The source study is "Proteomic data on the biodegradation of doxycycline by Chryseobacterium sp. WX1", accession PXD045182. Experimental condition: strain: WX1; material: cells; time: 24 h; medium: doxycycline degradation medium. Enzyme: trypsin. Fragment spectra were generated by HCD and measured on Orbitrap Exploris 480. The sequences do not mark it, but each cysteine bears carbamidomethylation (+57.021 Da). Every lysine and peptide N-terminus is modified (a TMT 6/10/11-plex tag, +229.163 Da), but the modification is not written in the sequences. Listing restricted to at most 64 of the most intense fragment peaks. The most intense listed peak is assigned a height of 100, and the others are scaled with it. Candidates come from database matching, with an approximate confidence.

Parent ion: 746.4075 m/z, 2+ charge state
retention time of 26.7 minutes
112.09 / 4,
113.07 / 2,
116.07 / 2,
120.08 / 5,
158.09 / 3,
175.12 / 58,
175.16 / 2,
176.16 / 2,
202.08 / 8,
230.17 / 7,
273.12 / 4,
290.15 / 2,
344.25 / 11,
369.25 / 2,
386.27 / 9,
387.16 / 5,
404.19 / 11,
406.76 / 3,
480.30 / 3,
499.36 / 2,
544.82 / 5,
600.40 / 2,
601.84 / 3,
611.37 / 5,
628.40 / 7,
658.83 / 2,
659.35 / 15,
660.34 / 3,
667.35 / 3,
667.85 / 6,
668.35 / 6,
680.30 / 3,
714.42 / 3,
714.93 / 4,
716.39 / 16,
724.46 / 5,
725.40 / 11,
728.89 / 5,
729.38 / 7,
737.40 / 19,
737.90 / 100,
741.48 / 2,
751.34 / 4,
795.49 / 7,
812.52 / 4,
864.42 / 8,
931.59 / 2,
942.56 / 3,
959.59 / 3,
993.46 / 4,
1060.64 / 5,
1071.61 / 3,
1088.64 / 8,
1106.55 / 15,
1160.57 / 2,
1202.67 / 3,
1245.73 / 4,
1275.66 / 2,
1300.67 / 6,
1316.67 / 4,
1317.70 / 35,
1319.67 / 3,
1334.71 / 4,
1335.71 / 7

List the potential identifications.
1. RLELAFENDR (99%)

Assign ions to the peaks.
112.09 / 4 [immonium R-NH3],
113.07 / 2 [n/a],
116.07 / 2 [n/a],
120.08 / 5 [immonium F],
158.09 / 3 [y1-NH3],
175.12 / 58 [y1],
175.16 / 2 [n/a],
176.16 / 2 [n/a],
202.08 / 8 [n/a],
230.17 / 7 [tag ion],
273.12 / 4 [y2-NH3],
290.15 / 2 [y2],
344.25 / 11 [n/a],
369.25 / 2 [n/a],
386.27 / 9 [b1],
387.16 / 5 [y3-NH3],
404.19 / 11 [y3],
406.76 / 3 [b5 2+],
480.30 / 3 [b6 2+],
499.36 / 2 [b2],
544.82 / 5 [b7 2+],
600.40 / 2 [a3],
601.84 / 3 [b8 2+],
611.37 / 5 [b3-NH3],
628.40 / 7 [b3],
658.83 / 2 [n/a],
659.35 / 15 [b9 2+],
660.34 / 3 [n/a],
667.35 / 3 [n/a],
667.85 / 6 [n/a],
668.35 / 6 [n/a],
680.30 / 3 [y5],
714.42 / 3 [n/a],
714.93 / 4 [n/a],
716.39 / 16 [n/a],
724.46 / 5 [b4-NH3],
725.40 / 11 [n/a],
728.89 / 5 [n/a],
729.38 / 7 [n/a],
737.40 / 19 [prec-H2O 2+],
737.90 / 100 [prec-NH3 2+],
741.48 / 2 [b4],
751.34 / 4 [y6],
795.49 / 7 [b5-NH3],
812.52 / 4 [b5],
864.42 / 8 [y7],
931.59 / 2 [a6],
942.56 / 3 [b6-NH3],
959.59 / 3 [b6],
993.46 / 4 [y8],
1060.64 / 5 [a7],
1071.61 / 3 [b7-NH3],
1088.64 / 8 [b7],
1106.55 / 15 [y9],
1160.57 / 2 [n/a],
1202.67 / 3 [b8],
1245.73 / 4 [n/a],
1275.66 / 2 [n/a],
1300.67 / 6 [b9-NH3],
1316.67 / 4 [n/a],
1317.70 / 35 [b9],
1319.67 / 3 [n/a],
1334.71 / 4 [n/a],
1335.71 / 7 [n/a]

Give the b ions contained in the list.
b1, b2, b3, b4, b5, b6, b7, b8 and b9.